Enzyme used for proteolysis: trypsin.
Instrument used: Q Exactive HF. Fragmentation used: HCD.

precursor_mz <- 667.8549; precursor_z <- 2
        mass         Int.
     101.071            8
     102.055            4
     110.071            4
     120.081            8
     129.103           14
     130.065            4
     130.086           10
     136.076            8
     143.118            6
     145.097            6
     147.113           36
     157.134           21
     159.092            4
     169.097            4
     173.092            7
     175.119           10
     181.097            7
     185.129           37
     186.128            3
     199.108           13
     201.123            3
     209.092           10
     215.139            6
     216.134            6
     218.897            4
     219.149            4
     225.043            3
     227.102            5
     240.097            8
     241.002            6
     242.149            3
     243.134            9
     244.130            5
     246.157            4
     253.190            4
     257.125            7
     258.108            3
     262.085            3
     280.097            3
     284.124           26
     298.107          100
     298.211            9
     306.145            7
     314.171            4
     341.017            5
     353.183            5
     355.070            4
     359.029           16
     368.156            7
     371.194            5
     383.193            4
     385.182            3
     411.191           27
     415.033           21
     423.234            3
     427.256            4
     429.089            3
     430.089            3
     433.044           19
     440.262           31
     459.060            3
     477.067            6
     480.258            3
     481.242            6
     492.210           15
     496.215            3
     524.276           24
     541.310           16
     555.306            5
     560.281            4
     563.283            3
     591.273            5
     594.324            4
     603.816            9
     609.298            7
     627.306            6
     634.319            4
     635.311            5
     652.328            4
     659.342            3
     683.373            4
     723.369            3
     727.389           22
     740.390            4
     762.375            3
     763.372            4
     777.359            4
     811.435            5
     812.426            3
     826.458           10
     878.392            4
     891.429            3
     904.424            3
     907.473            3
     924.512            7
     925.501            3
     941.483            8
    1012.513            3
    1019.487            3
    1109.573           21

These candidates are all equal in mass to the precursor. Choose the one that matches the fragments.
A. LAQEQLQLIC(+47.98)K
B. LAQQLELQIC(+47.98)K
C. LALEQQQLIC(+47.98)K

C, i.e. LALEQQQLIC(+47.98)K. b and y ions matched in the spectrum: 9 for A, 7 for B and 11 for C.

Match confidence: fairly high, 90%
Marked peaks: [(147.113, "y1"), (298.107, "y2"), (411.191, "y3"), (524.276, "y4"), (652.328, "y5"), (185.129, "b2"), (298.211, "b3"), (427.256, "b4"), (683.373, "b6"), (811.435, "b7"), (924.512, "b8"), (129.103, "y1-H2O"), (130.086, "y1-NH3"), (280.097, "y2-H2O"), (635.311, "y5-NH3"), (763.372, "y6-NH3"), (891.429, "y7-NH3"), (1019.487, "y8-H2O"), (157.134, "a2"), (659.342, "prec-NH3^2+"), (314.171, "int ALE"), (353.183, "int LEQ-H2O"), (371.194, "int LEQ"), (385.182, "int QQQ"), (101.071, "Imm-Q"), (102.055, "Imm-E")]